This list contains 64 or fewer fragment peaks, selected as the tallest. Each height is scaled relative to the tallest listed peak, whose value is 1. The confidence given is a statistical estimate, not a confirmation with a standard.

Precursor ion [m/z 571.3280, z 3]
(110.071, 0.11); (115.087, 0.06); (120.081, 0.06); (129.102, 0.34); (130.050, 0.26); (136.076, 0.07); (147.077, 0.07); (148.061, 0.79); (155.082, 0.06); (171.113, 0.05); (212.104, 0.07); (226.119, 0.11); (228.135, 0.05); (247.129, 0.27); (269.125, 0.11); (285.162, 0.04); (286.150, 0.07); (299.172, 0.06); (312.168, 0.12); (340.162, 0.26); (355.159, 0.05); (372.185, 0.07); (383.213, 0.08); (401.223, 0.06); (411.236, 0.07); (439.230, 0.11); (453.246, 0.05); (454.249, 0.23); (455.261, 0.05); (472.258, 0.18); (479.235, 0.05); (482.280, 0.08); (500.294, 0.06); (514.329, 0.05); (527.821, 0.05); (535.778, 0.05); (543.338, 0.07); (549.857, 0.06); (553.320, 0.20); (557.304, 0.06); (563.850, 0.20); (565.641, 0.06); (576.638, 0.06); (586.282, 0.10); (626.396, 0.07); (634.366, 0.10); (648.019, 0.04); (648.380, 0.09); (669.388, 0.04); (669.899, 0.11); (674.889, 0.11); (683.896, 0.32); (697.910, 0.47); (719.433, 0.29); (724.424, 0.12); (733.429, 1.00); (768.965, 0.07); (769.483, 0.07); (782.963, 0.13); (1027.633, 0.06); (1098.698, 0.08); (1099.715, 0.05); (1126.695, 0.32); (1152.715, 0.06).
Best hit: KRVLESKSVVPGGGAVE
Confidence in the match: 0.90
Other candidates: nothing close
Elemental formula: C74H130N22O24
Calculated mass: 1710.9628 Da
Mass error: -0.4 ppm
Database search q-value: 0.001
Protein: T-complex protein 1 subunit alpha (TCP1, P17987)
Precursor neutral mass: 1710.962 Da
Residues whose order the peaks leave open: K1-E5, S6-V9, P11-G14
Ion assignments: 130.050 -> y1-H2O; 148.061 -> y1; 155.082 -> internal PG; 171.113 -> internal AV; 212.104 -> internal PGG; 228.135 -> internal GAV; 247.129 -> y2; 269.125 -> internal PGGG; 340.162 -> internal PGGGA; 439.230 -> internal PGGGAV; 563.850 -> b10^2; 586.282 -> y7; 626.396 -> b5; 697.910 -> b14^2; 724.424 -> b15-H2O^2; 733.429 -> b15^2; 782.963 -> b16^2; 1027.633 -> b9; 1098.698 -> a10; 1126.695 -> b10

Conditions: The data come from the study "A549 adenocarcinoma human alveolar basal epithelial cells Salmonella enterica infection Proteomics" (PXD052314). Species listed for the study: Escherichia coli and Homo sapiens. The sample: strain: A549; material: cells. Proteolytic digestion was not part of the sample preparation. Instrument: Orbitrap Exploris 480 (fragmentation by HCD).